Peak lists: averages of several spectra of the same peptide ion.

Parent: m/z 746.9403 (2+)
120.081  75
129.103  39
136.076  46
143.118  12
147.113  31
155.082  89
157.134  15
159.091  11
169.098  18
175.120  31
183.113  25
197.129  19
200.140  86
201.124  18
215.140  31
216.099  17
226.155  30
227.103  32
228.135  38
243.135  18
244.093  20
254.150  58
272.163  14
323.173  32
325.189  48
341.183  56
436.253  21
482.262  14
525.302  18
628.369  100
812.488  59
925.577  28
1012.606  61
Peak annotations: {"y1 +K": 147.113, "y6": 628.369, "y8 +AL": 812.488, "y9 +I": 925.577, "y10 +S": 1012.606, "b2 +NL": 228.135, "b3 +P": 325.189, "y1-H2O": 129.103, "a2": 200.140, "internal-PGV": 254.150, "internal-SIA": 272.163, "internal-PGVS": 341.183, "internal-PALAE": 482.262, "internal-PGVSIA": 525.302}
Possible sequences:
* NLPGVSIALPALAEK	almost certain, 99%
Modified residues: none
Elemental formula: C68H117N17O20
Monoisotopic mass: 1491.8661 Da
Explained intensity: 54%
Bonds covered: 7 of 14
Protein's organism: Escherichia coli
Order not shown by the fragments: N1-L2, G4-V5, A8-L9, P10-E14

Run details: Species of origin: Escherichia coli. How were the ions fragmented? By HCD.